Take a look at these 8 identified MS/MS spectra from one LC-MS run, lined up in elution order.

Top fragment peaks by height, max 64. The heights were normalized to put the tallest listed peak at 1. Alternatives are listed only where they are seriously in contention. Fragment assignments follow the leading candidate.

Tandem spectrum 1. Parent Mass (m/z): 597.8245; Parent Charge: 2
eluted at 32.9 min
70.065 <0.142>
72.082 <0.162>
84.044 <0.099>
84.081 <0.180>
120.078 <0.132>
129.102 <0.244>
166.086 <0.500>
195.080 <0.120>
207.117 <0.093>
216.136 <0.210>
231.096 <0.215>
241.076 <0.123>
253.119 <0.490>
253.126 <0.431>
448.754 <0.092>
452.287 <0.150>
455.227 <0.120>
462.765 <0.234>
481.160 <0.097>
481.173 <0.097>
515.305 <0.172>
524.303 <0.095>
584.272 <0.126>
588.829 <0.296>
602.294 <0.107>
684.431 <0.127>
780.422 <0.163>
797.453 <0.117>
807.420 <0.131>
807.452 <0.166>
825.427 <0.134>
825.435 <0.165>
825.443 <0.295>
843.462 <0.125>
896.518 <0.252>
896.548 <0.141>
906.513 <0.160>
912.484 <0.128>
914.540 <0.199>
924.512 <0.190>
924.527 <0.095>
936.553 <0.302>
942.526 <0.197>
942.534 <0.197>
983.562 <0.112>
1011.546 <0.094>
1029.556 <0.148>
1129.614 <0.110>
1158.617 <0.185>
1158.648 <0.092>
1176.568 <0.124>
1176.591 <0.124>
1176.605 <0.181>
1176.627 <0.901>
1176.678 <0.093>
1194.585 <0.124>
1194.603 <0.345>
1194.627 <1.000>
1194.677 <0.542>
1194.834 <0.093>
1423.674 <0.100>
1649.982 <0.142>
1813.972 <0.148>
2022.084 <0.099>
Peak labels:
166.09	y1
253.12	y2
936.55	y8
825.44	b7-H2O
462.77	b8-H2O++
231.10	a2
942.53	b8
924.51	b8-H2O
84.08	imm(K-NH3)
72.08	imm(V)
1029.56	b9
120.08	imm(F)
584.27	b5-H2O
843.46	b7
84.04	imm(E-H2O)
524.30	y9-H2O++
1011.55	b9-H2O
Best match: EESKQKLVSF (90%)
Share of listed intensity explained: 28%
Bond coverage: 4 of 9
Protein's organism: Homo sapiens

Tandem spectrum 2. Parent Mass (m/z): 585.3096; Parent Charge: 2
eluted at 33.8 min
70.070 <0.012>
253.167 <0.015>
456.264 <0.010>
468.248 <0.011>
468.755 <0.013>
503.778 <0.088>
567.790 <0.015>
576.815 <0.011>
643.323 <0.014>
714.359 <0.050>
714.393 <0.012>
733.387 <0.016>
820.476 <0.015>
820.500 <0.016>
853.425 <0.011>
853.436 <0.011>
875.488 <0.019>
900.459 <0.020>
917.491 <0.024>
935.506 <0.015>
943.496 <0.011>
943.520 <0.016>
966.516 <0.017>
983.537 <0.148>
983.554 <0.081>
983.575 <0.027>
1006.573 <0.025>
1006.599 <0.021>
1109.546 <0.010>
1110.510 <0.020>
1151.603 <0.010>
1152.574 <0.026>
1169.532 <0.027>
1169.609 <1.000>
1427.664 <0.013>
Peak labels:
1169.61	precursor
983.54	y8
714.36	y6
917.49	b8
900.46	b8-NH3
966.52	y8-NH3
643.32	y5
853.44	y7-NH3
456.26	b4
Best match: GELRASFRAY (90%)
Share of listed intensity explained: 70%
Bond coverage: 4 of 9
Protein's organism: Homo sapiens

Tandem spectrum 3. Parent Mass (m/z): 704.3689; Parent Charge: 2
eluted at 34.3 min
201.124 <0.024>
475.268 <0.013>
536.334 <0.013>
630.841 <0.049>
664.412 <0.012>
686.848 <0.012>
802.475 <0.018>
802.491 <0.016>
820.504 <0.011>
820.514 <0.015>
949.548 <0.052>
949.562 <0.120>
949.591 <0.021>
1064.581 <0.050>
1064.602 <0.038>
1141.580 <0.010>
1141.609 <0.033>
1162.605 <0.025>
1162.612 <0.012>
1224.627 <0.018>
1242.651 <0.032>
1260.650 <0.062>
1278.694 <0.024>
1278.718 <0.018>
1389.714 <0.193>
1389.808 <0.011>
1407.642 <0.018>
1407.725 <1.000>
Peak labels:
1407.73	precursor
949.56	y7
1260.65	y10-H2O
1064.58	y8
630.84	y10-H2O++
1141.61	b9
1242.65	b10
1162.61	y9-NH3
1278.69	y10
201.12	a2
1224.63	b10-H2O
802.49	y6-H2O
820.51	y6
664.41	y5
Best match: EVDDERKLRTF (99%)
Share of listed intensity explained: 77%
Bond coverage: 7 of 10
Protein's organism: Homo sapiens

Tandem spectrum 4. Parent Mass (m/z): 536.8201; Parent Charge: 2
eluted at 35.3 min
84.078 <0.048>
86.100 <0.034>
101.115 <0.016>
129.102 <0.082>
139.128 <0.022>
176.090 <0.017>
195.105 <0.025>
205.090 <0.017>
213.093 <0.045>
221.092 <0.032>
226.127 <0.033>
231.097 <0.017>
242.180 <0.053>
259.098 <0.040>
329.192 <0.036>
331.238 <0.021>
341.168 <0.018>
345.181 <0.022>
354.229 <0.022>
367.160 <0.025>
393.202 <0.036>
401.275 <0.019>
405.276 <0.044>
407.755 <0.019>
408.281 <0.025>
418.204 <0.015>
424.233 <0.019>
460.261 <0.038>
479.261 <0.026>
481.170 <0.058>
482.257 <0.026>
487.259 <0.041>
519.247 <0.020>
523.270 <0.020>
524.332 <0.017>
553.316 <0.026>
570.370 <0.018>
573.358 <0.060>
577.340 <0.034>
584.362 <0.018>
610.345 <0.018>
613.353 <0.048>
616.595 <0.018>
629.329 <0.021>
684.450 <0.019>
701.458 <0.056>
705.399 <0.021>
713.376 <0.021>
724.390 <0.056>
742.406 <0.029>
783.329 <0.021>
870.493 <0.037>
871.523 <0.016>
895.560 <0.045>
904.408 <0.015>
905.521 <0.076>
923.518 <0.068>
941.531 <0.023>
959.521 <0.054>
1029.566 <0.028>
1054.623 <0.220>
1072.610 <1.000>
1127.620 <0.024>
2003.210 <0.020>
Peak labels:
923.52	b8-H2O
573.36	y5
701.46	y6
724.39	b6-H2O
613.35	b5
870.49	b7
742.41	b6
482.26	b4-H2O
941.53	b8
331.24	y3
231.10	a2
Best match: EEIKLEKAL (90%)
Share of listed intensity explained: 14%
Bond coverage: 6 of 8

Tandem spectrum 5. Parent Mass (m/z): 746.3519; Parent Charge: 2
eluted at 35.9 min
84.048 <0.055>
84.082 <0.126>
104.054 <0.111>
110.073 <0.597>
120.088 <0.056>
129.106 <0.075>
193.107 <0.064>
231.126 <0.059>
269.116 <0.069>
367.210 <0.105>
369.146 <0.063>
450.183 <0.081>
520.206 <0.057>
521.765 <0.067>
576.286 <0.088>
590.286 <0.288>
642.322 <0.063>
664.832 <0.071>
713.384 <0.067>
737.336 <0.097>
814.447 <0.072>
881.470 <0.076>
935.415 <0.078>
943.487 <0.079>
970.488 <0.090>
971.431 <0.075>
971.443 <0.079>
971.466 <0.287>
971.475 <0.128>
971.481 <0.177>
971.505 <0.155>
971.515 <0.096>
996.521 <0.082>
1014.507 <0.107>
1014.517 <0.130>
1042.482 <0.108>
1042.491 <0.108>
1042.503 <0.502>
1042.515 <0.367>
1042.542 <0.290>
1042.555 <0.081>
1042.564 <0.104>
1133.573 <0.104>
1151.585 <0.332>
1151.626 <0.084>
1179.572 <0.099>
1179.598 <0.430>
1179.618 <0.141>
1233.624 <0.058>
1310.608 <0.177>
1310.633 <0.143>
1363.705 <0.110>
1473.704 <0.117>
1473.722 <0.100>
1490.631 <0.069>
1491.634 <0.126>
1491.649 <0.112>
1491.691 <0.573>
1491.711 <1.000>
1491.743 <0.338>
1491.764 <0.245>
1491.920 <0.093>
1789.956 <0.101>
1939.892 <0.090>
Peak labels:
110.07	imm(H)
1491.69	precursor
1042.52	b9
1151.59	a10
590.29	b10++
971.48	b8
1310.61	b11
1014.52	a9
104.05	imm(M)
1179.57	b10
737.34	precursor-H2O++
450.18	y3
943.49	a8
521.77	b9++
642.32	b5
369.15	b3-H2O
1233.62	y10
Best match: EEQVRSLEAHMY (99%)
Share of listed intensity explained: 33%
Bond coverage: 6 of 11
Protein's organism: Homo sapiens

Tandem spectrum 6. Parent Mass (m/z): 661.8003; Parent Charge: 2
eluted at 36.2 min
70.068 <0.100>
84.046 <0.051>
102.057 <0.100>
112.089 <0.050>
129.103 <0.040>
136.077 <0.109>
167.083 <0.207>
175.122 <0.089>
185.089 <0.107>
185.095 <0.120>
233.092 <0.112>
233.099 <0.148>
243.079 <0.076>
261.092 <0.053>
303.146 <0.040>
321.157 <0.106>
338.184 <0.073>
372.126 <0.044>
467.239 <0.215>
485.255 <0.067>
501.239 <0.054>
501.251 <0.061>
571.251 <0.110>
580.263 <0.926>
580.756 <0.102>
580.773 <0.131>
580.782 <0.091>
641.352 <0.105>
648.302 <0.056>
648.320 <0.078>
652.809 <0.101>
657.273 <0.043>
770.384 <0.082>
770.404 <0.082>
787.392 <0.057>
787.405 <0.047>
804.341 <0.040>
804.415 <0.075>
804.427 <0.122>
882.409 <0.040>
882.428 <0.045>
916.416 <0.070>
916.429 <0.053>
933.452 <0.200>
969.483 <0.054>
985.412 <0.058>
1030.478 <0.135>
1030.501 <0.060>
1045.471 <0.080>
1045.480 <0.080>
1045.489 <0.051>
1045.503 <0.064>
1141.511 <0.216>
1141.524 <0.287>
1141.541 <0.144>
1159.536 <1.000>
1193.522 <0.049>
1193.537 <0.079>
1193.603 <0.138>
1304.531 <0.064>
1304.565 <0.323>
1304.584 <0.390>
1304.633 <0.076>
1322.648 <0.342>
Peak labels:
1141.51	b8
467.24	y6++
933.45	y6
233.09	a2
571.25	b8++
136.08	imm(Y)
321.16	y2-NH3
1045.47	y7-NH3
1193.54	y8
648.32	y4
243.08	b2-H2O
804.42	y5
338.18	y2
501.25	y3
985.41	b7
787.39	y5-NH3
916.43	y6-NH3
261.09	b2
84.05	imm(E-H2O)
372.13	b3-H2O
657.27	b5-H2O
804.34	b6-H2O
Best match: EMEERFYRY (99%)
Share of listed intensity explained: 24%
Bond coverage: 8 of 8
Protein's organism: Homo sapiens

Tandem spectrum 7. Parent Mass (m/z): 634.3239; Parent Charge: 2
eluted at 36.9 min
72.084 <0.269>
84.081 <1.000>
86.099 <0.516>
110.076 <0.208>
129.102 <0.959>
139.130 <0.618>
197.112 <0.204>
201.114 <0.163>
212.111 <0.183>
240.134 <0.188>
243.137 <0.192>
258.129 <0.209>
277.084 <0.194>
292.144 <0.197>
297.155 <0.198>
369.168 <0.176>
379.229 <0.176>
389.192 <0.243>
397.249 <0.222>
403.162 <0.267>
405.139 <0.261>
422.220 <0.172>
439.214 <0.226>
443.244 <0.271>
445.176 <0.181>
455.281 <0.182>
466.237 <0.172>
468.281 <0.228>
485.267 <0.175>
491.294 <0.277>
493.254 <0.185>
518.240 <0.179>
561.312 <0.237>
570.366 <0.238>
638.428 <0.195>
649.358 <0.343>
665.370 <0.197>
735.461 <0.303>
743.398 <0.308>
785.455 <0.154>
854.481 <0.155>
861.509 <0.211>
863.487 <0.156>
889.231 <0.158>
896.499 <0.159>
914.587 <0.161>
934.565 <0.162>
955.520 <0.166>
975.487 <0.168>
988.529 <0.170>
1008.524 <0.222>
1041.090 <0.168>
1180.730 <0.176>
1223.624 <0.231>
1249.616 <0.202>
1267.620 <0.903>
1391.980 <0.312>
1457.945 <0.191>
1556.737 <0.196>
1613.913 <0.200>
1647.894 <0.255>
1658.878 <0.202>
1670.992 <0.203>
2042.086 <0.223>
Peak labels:
84.08	imm(K-NH3)
1267.62	precursor
86.10	imm(L/I)
649.36	y5
405.14	b3
439.21	y3
277.08	b2
863.49	y7
Best match: M[Oxidation]EQLTPIEKY (85%)
Share of listed intensity explained: 22%
Bond coverage: 4 of 9
Protein's organism: Homo sapiens

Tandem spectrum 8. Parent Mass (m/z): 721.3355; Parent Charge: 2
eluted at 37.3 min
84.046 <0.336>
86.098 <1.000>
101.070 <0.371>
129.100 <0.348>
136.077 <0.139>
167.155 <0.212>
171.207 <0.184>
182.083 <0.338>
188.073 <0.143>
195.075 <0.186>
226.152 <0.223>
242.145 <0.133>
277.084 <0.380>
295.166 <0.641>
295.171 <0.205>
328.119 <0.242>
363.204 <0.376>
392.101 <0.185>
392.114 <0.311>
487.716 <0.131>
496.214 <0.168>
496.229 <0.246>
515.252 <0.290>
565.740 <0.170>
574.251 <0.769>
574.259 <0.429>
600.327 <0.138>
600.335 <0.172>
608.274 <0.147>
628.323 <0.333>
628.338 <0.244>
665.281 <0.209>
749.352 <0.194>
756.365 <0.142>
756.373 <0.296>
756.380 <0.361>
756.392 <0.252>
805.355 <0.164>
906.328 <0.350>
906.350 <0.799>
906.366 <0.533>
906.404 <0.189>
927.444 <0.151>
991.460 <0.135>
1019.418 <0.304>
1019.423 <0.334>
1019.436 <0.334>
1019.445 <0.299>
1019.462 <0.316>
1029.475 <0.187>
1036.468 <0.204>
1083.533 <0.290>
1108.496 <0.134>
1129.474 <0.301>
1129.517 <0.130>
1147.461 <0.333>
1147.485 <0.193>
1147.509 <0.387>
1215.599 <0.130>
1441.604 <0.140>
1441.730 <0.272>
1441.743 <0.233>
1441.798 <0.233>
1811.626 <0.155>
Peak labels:
86.10	imm(L/I)
906.35	b8
574.25	b10++
295.17	y2
277.08	b2
101.07	imm(Q)
182.08	y1
1019.44	b9
392.11	b3
1129.47	b10-H2O
1147.49	b10
565.74	b10-NH3++
136.08	imm(Y)
Best match: M[Oxidation]EDPKSSDIQLY (99%)
Share of listed intensity explained: 32%
Bond coverage: 6 of 11
Protein's organism: Homo sapiens

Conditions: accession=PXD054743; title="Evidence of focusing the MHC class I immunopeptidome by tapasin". Taxonomy: Homo sapiens. Measurement was carried out with no protease digestion. Measured on TripleTOF 5600.